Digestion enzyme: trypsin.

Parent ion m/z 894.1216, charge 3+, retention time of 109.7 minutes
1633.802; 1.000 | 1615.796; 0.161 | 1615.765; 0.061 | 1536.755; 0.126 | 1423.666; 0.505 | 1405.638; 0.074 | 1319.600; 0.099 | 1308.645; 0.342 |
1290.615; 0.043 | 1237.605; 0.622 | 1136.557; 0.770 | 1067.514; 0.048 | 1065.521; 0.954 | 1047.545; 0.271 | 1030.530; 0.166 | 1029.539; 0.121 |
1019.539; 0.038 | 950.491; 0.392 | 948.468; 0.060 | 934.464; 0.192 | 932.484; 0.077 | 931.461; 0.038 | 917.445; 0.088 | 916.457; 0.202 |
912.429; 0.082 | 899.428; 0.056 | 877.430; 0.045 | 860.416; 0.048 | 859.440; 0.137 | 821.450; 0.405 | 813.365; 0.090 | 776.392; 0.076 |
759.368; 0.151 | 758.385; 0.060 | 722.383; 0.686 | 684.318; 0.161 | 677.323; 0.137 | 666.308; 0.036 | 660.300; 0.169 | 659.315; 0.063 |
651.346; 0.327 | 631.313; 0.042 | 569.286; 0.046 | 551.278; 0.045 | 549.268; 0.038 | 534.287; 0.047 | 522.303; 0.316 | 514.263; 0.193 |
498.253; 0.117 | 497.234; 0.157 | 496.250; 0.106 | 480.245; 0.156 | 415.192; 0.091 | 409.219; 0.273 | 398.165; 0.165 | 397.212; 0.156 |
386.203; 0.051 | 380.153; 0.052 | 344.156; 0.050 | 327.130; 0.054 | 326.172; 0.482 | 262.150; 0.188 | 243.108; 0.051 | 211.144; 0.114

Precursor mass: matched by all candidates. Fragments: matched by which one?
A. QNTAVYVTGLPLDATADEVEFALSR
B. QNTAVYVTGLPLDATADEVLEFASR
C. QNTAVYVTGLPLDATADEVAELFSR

C fits best. b and y ions that find a matching peak: 20 for A, 20 for B and 22 for C.

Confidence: 99%
Explained peaks: 262.150 [y2]; 409.219 [y3]; 522.303 [y4]; 651.346 [y5]; 722.383 [y6]; 821.450 [y7]; 950.491 [y8]; 1065.521 [y9]; 1136.557 [y10]; 1237.605 [y11]; 1308.645 [y12]; 1423.666 [y13]; 1536.755 [y14]; 1633.802 [y15]; 243.108 [b2]; 344.156 [b3]; 415.192 [b4]; 514.263 [b5]; 677.323 [b6]; 776.392 [b7]; 934.464 [b9]; 1047.545 [b10]; 932.484 [y8-18]; 1615.796 [y15-18]; 327.130 [b3-17]; 398.165 [b4-17]; 496.250 [b5-18]; 497.234 [b5-17]; 659.315 [b6-18]; 660.300 [b6-17]; 758.385 [b7-18]; 759.368 [b7-17]; 860.416 [b8-17]; 916.457 [b9-18]; 1029.539 [b10-18]; 211.144 [internal LP]; 326.172 [internal PLD]; 386.203 [internal NTAV]; 498.253 [internal PLDAT]